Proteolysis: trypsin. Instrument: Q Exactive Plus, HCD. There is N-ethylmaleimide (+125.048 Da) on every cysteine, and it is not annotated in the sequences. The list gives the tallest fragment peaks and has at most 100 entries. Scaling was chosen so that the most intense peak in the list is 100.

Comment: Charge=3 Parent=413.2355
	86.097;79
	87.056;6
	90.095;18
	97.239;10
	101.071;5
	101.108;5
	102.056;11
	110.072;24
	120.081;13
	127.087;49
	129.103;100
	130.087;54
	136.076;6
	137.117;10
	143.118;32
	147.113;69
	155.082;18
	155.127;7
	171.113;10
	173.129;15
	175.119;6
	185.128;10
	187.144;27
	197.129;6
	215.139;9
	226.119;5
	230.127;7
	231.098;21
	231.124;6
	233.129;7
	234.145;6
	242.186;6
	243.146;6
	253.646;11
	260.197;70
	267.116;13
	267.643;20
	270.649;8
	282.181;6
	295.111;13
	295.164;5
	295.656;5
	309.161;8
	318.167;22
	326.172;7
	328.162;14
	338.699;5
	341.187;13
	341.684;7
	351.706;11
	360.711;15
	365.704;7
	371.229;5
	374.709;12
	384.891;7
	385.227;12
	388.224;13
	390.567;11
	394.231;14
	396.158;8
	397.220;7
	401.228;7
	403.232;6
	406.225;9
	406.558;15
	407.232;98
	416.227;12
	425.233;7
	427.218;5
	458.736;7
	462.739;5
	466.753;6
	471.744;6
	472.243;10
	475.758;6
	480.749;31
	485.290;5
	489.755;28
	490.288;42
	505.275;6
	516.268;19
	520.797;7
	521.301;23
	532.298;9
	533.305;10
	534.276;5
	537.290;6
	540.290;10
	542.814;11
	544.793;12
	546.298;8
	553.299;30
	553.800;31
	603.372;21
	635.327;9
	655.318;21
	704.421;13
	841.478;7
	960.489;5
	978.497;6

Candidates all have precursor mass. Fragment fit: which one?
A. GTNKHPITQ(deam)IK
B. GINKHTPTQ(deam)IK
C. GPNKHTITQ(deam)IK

C
Looking at matched b and y ions, we get 11 for A, 9 for B and 18 for C.

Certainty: 99%
Fragment annotation:
147.113: y1
260.197: y2
490.288: y4
603.372: y5
704.421: y6
841.478: y7
485.290: y8 2+
394.231: y10 3+
155.082: b2
397.220: b4
534.276: b5
267.643: b5 2+
635.327: b6
318.167: b6 2+
374.709: b7 2+
425.233: b8 2+
978.497: b9
489.755: b9 2+
546.298: b10 2+
129.103: y1-H2O
130.087: y1-NH3
242.186: y2-H2O
371.229: y3-H2O
533.305: y9-H2O 2+
516.268: b5-H2O
309.161: b6-H2O 2+
365.704: b7-H2O 2+
416.227: b8-H2O 2+
960.489: b9-H2O
480.749: b9-H2O 2+
537.290: b10-H2O 2+
127.087: a2
407.232: parent-H2O 3+
187.144: int TI-CO
197.129: int TI-H2O
215.139: int TI
231.098: int TQ(deam)
243.146: int NK
86.097: Imm-L/I
87.056: Imm-N
101.108: Imm-K
110.072: Imm-H